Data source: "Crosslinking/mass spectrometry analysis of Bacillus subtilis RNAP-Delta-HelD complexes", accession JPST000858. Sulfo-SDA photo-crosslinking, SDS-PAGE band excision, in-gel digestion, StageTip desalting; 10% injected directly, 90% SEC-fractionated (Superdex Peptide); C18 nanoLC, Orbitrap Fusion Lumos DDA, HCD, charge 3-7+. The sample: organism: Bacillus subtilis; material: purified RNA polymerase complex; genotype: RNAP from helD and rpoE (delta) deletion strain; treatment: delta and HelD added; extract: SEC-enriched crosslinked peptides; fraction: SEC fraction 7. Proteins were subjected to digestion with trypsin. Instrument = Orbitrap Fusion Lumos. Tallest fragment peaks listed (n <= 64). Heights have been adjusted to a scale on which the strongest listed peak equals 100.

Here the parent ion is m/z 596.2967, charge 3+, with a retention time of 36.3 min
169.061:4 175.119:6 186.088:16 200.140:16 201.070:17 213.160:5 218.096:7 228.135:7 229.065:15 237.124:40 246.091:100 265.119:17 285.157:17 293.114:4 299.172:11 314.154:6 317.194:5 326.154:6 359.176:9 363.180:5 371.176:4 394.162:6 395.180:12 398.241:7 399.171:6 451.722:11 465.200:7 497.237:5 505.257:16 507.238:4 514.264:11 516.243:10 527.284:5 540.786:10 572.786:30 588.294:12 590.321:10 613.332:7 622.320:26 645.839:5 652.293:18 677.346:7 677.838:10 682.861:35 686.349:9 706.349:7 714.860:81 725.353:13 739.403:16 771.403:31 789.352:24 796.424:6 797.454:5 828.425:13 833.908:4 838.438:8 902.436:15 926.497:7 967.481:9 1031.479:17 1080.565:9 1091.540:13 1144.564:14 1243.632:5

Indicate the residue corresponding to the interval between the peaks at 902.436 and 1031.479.
Taking the difference yields 129.043, in agreement with glutamate (E), residue mass 129.043.

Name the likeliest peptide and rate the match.
#1 MNIGQVLELHM[Oxidation]GMAAR (98%)

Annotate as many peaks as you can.
mz,ion
175.119,y1
317.194,y3
505.257,y5
652.293,y6
789.352,y7
395.180,y7 2+
902.436,y8
451.722,y8 2+
1031.479,y9
516.243,y9 2+
1144.564,y10
572.786,y10 2+
1243.632,y11
622.320,y11 2+
686.349,y12 2+
714.860,y13 2+
771.403,y14 2+
828.425,y15 2+
246.091,b2
359.176,b3
588.294,y6-CH4SO
725.353,y7-CH4SO
363.180,y7-CH4SO 2+
838.438,y8-CH4SO
967.481,y9-CH4SO
507.238,y9-H2O 2+
1080.565,y10-CH4SO
540.786,y10-CH4SO 2+
590.321,y11-CH4SO 2+
677.346,y12-H2O 2+
677.838,y12-NH3 2+
682.861,y13-CH4SO 2+
706.349,y13-NH3 2+
739.403,y14-CH4SO 2+
796.424,y15-CH4SO 2+
229.065,b2-NH3
399.171,b4-NH3
218.096,a2
186.088,GQ internal
200.140,NI-CO internal
213.160,VL internal
228.135,NI internal
285.157,NIG internal
299.172,IGQ internal
398.241,IGQV internal

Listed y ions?
y1, y3, y5, y6, y7, y8, y9, y10, y11, y12, y13, y14 and y15.